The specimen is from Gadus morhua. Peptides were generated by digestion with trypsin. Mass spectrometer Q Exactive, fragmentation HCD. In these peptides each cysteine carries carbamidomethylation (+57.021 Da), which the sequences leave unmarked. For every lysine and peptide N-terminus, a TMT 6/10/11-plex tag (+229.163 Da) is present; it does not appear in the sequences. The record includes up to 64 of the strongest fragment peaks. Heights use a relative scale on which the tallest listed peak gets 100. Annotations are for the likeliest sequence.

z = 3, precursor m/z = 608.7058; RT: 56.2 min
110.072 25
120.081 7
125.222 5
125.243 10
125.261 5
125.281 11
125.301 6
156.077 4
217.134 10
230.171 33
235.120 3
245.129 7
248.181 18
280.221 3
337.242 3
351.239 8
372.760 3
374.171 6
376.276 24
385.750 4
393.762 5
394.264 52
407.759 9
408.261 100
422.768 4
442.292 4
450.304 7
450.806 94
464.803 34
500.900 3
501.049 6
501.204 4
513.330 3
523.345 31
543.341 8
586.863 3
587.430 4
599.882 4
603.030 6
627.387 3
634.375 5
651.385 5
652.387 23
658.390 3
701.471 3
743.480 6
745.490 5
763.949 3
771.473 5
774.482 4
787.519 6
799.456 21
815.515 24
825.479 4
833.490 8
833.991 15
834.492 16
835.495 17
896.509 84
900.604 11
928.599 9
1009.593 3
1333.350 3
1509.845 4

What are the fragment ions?
120.08 [Imm-F], 217.13 [int. PF-28], 230.17 [tag ion], 245.13 [int. PF], 351.24 [b2^2+], 374.17 [int. PFE], 376.28 [y1], 408.26 [b3^2+], 464.80 [b4^2+], 513.33 [b5^2+], 523.35 [y2], 586.86 [b6^2+], 587.43 [b1], 603.03 [parent-17^3+], 634.38 [y3-18], 651.39 [b7^2+], 652.39 [y3], 701.47 [b2], 787.52 [a3], 799.46 [y4], 815.52 [b3], 896.51 [y5], 900.60 [a4], 928.60 [b4], 1009.59 [y6]

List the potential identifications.
KNNIPFEFK
Match probability: 99%

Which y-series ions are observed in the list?
y1, y2, y3, y4, y5 and y6.

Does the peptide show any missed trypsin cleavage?
Uncut after K1; total 1.